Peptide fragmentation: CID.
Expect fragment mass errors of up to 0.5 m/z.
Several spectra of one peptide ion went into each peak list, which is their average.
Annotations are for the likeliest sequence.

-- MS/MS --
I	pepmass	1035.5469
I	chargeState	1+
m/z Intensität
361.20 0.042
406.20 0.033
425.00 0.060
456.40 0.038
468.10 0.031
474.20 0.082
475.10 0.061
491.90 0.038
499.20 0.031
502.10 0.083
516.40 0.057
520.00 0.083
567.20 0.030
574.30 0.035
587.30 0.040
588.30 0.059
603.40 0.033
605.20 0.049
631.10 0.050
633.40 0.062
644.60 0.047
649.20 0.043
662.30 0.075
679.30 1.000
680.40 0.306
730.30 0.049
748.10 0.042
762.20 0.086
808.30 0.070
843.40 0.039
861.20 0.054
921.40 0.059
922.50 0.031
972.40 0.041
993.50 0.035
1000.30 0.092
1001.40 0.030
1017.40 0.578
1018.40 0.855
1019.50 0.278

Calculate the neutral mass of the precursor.
Using (m/z − 1.00728) × 1, the mass is 1034.540 Da.

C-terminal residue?
Arginine, symbol R.

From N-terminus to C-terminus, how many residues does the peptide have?
Number of residues: 9.

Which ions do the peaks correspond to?
y5 at 679.30, b5 at 520.00, b7 at 762.20, b5-H2O at 502.10, parent-H2O at 1017.40, parent-NH3 at 1018.40, y5 13C at 680.40

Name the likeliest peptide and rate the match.
GGIEYIEVR
Confidence: 0.99

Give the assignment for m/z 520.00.
The peak at m/z 520.00 is assigned to b5, which represents the first 5 residues (GGIEY), charge 1+.